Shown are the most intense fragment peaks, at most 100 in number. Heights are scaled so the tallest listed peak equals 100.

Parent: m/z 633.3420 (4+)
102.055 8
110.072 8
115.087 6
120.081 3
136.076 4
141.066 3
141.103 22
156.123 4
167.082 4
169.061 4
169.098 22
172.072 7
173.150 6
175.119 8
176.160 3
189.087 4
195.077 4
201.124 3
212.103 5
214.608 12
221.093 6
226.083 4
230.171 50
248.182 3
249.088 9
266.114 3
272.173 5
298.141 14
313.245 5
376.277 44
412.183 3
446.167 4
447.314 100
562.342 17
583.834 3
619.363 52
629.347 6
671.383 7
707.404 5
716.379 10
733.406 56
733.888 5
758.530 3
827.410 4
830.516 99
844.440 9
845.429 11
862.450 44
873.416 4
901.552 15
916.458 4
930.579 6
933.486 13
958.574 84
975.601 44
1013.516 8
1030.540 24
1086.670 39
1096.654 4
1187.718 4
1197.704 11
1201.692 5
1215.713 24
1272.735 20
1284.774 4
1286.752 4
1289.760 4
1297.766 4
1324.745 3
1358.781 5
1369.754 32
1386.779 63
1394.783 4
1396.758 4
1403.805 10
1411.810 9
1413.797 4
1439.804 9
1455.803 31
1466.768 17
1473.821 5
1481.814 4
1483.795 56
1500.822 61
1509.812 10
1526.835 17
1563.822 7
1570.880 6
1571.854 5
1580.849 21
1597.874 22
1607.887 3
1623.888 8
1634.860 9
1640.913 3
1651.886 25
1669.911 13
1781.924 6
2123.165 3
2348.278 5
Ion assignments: y(1) +K[TMT6plex] (376.277) | y(2) +A (447.314) | y(3) +D (562.342) | y(4) +G (619.363) | y(5) +N (733.406) | y(6) +E (862.450) | y(7) +A (933.486) | y(8) +P (1030.540) | b(7) (1086.670) | b(8) +E (1215.713) | b(9) +G (1272.735) | b(10) +N (1386.779) | b(11) +N (1500.822) | b(12) +P (1597.874) | y(5)-NH3 (716.379) | y(6)-H2O (844.440) | y(6)-NH3 (845.429) | y(7)-NH3 (916.458) | y(8)-NH3 (1013.516) | b(8)-H2O (1197.704) | b(10)-NH3 (1369.754) | b(11)-NH3 (1483.795) | b(12)-NH3 (1580.849) | b(13)-NH3 (1651.886) | a(8) (1187.718) | a(10) (1358.781) | PA-CO internal (141.103) | PA internal (169.098) | GN internal (172.072) | NP internal (212.103) | PAE internal (298.141) | NPAE internal (412.183) | imm E (102.055) | intact tag (230.171)
Peptide: GK[TMT6plex]ADAGK[TMT6plex]EGNNPAENGDAK[TMT6plex] (very high, 99%)
Chemical formula: C97[13C]12H179N28[15N]3O37
Theoretical neutral mass: 2529.3392 Da
Precursor error: -0.1 ppm
Backbone bonds with an ion: 12 of 18
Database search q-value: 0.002
Protein match: Non-histone chromosomal protein HMG-17 (HMGN2, P05204)
Species: Homo sapiens
Observed mass: 2529.339 Da

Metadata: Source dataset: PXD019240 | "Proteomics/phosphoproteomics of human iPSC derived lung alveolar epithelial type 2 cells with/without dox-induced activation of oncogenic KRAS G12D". The sample under study is from Homo sapiens. Sample conditions: strain: iPSC line with NKX2-1 GFP and SFTPC tdTomato reporters; material: iPSC-derived alveolar epithelial type 2 cells; genotype: doxycycline-inducible KRAS G12D in AAVS1; extract: whole proteome; tmt mix: doxycycline vs vehicle. Proteolysis: trypsin. Note that the instrument was Q Exactive HF-X. Multiply charged fragments may be listed at their singly charged m/z, since the data were charge-deconvoluted.